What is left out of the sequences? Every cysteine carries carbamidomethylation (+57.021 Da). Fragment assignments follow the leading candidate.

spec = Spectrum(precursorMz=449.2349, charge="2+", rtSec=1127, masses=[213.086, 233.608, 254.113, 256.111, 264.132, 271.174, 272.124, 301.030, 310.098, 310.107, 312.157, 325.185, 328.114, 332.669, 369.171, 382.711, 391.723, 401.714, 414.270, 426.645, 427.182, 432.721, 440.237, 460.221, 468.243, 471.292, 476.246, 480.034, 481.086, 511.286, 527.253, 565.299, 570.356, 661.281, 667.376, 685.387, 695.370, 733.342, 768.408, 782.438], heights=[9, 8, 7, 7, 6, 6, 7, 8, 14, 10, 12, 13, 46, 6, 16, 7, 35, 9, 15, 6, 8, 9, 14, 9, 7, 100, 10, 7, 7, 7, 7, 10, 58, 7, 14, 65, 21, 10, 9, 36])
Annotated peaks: 471.292 is y5+; 685.387 is y7+; 570.356 is y6+; 328.114 is b3+; 782.438 is y8+; 391.723 is y8++; 414.270 is y4+; 667.376 is y7-H2O+; 325.185 is int(GPVA); 312.157 is int(PDV); 565.299 is int(PDVGPV); 733.342 is b8-H2O+; 213.086 is b2+; 427.182 is b4+; 272.124 is int(DVG)
ID: DPDVGPVAK
Reliability: 99%
Modifications: none
Molecular formula: C39H64N10O14
Cleavages seen: 5 of 8
Species: Caulobacter vibrioides

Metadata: The biological source of the sample is Caulobacter vibrioides NA1000. The sample: strain: NA1000; medium: PYE. Proteolysis: trypsin. Acquisition instrument: timsTOF Pro.